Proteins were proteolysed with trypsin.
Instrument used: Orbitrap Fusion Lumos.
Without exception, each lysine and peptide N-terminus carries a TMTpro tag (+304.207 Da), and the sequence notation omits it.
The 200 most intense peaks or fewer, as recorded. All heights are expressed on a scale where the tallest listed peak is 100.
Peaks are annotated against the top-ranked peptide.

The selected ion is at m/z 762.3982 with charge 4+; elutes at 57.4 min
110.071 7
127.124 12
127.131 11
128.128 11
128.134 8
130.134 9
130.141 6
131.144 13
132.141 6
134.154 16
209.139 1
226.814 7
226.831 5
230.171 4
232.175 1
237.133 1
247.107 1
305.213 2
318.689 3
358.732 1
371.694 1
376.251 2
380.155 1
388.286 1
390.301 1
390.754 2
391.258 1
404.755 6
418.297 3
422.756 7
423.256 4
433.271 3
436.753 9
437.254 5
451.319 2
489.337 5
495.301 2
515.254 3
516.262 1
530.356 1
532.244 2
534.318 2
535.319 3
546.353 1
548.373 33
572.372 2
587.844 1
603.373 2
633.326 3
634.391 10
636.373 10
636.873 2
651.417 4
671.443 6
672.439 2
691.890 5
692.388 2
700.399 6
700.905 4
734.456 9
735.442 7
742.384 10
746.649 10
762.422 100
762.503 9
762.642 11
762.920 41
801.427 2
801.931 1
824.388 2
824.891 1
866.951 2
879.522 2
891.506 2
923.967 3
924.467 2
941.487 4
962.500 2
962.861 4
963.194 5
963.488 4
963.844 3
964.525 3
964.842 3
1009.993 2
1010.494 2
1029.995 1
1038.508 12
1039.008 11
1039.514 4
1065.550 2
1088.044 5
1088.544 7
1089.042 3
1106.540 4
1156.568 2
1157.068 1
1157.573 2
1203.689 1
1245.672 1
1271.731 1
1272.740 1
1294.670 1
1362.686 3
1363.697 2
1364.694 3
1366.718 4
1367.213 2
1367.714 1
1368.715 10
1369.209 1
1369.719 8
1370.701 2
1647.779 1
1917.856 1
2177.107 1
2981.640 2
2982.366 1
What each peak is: 532.244 = y6 | 742.384 = y8 +PL | 371.694 = y8++ | 587.844 = y9++ +K | 1271.731 = y10 +P | 700.399 = y11++ +Q | 801.427 = y13++ +SD | 866.951 = y14++ +M | 923.967 = y15++ +N | 1009.993 = y17++ +GD | 1038.508 = y18++ +G | 1088.044 = y19++ +V | 1156.568 = y20++ +H | 376.251 = b1 +A | 489.337 = b2 +L | 636.373 = b3 +M[+15.9949] | 735.442 = b4 +V | 436.753 = b5++ +H | 1647.779 = b13 | 824.388 = b13++ | 691.890 = y11-NH3++ | 1029.995 = y18-NH3++ | 572.372 = b3-CH4SO | 671.443 = b4-CH4SO | 110.071 = immonium H | 305.213 = whole tag | 127.124 = tag reporter | 127.131 = tag reporter | 128.128 = tag reporter | 128.134 = tag reporter | 130.134 = tag reporter | 130.141 = tag reporter | 131.144 = tag reporter | 132.141 = tag reporter | 134.154 = tag reporter | 437.254 = b5++ 13C | 692.388 = y11-NH3++ 13C | 700.905 = y11++ 13C | 801.931 = y13++ 13C | 824.891 = b13++ 13C | 924.467 = y15++ 13C | 1010.494 = y17++ 13C | 1039.008 = y18++ 13C | 1039.514 = y18++ 13C2 | 1088.544 = y19++ 13C | 1089.042 = y19++ 13C2 | 1157.068 = y20++ 13C | 1157.573 = y20++ 13C2 | 1272.740 = y10 13C
Sequence: ALM[+15.9949]VHVGGDNMSDQPKPLGGGGER 99%
PTMs: oxidation on M3 | Calculated monoisotopic mass: 3045.5621 Da | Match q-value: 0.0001